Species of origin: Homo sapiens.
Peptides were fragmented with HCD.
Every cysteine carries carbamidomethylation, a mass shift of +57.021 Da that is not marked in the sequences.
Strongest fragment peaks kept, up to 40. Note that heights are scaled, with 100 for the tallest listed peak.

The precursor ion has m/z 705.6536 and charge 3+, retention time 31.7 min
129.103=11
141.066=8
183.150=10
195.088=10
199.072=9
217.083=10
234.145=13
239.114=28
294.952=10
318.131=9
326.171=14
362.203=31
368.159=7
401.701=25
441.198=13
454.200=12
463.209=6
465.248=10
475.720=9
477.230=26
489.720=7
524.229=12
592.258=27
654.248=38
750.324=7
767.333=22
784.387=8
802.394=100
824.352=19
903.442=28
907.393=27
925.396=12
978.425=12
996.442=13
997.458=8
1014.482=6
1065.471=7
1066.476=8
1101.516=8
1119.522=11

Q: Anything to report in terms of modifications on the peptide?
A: No reportable modification.

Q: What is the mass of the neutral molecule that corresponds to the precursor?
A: The m/z less the proton mass (1.00728), all multiplied by 3, is 2113.939 Da.

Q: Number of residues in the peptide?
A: Residue count: 21.

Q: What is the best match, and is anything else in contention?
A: {"THENGDLGTASETPLDDGASK": 0.99}

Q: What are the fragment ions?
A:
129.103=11 y1-18
141.066=8 n/a
183.150=10 n/a
195.088=10 n/a
199.072=9 internal SE-18
217.083=10 internal SE
234.145=13 y2
239.114=28 b2
294.952=10 n/a
318.131=9 internal SET
326.171=14 internal PLD
362.203=31 y4
368.159=7 b3
401.701=25 y8^2
441.198=13 internal PLDD
454.200=12 b9-18^2
463.209=6 b9^2
465.248=10 n/a
475.720=9 n/a
477.230=26 y5
489.720=7 b10-18^2
524.229=12 n/a
592.258=27 y6
654.248=38 b6
750.324=7 n/a
767.333=22 b7
784.387=8 y8-18
802.394=100 y8
824.352=19 b8
903.442=28 y9
907.393=27 b9-18
925.396=12 b9
978.425=12 b10-18
996.442=13 b10
997.458=8 n/a
1014.482=6 y10-18
1065.471=7 n/a
1066.476=8 n/a
1101.516=8 y11-18
1119.522=11 y11